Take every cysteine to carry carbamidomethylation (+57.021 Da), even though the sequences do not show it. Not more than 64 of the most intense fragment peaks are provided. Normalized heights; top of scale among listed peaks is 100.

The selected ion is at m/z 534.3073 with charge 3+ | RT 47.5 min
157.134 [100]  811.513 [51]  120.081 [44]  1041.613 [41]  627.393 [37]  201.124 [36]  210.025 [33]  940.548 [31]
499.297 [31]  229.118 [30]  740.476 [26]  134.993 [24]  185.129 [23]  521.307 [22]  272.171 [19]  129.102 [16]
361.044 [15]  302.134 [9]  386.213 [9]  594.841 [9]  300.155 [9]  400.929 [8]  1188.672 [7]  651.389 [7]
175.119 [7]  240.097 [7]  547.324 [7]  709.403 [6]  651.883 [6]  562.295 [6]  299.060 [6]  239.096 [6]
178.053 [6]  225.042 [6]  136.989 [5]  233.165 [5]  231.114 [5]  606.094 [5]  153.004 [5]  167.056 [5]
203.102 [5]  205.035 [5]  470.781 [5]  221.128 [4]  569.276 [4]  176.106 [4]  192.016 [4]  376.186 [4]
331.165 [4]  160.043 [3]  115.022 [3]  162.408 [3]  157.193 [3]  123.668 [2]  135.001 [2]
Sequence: ALDLFTEAIKLNPR [0.99]
Modifications: none
Elemental formula: C73H121N19O21
Theoretical neutral mass: 1599.8984 Da
Precursor error: +1.0 ppm
Share of listed intensity explained: 71%
Backbone bonds with an ion: 12 of 13
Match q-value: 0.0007
Precursor neutral mass: 1599.900 Da
Residues whose order the peaks leave open: A1-L2
Fragment assignments:
175.119	y1 +R
272.171	y2 +P
386.213	y3 +N
499.297	y4 +L
627.393	y5 +K
740.476	y6 +I
811.513	y7 +A
940.548	y8 +E
470.781	y8^2
1041.613	y9 +T
521.307	y9^2
1188.672	y10 +F
594.841	y10^2
651.389	y11^2 +L
185.129	b2 +AL
300.155	b3 +D
157.134	a2
201.124	internal-LD-CO
229.118	internal-LD
302.134	internal-TEA
376.186	internal-DLF
120.081	imm F

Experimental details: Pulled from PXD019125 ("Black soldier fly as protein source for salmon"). The sample was prepared from Salmo salar. Sample conditions: material: skin mucus; time: 7 weeks of feeding. Protease: trypsin. How were the spectra acquired? On Q Exactive, using HCD.